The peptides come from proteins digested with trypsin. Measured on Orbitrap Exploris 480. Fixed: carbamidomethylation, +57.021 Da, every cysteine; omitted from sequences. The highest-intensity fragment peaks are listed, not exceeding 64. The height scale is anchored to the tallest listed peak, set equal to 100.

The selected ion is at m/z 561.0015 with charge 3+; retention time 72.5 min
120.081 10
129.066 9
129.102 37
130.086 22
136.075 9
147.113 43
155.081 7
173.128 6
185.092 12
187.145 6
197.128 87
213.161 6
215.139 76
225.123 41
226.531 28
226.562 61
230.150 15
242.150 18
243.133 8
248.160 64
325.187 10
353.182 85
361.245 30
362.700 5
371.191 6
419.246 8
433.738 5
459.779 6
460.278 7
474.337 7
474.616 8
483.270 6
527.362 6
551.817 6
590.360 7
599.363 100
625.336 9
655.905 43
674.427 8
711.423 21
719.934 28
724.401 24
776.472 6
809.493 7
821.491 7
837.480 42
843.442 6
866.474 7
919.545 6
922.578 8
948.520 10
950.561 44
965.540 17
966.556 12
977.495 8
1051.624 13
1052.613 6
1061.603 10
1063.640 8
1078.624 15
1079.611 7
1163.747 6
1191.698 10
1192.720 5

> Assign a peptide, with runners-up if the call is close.
ELQLPREELVILTK [near certain]

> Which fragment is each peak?
- 147.113: y1+
- 248.160: y2+
- 361.245: y3+
- 599.363: y10++
- 655.905: y11++
- 719.934: y12++
- 776.472: y13++
- 243.133: b2+
- 371.191: b3+
- 866.474: b7+
- 433.738: b7++
- 129.102: y1-H2O+
- 130.086: y1-NH3+
- 230.150: y2-H2O+
- 590.360: y10-H2O++
- 711.423: y12-NH3++
- 225.123: b2-H2O+
- 353.182: b3-H2O+
- 977.495: b8-H2O+
- 215.139: a2+
- 213.161: int. LV
- 242.150: int. LQ
- 724.401: int. PREELV

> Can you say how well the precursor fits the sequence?
The calculated m/z equals 561.0013; accordingly, the error equals +0.3 ppm.

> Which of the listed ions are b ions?
b2, b3 and b7.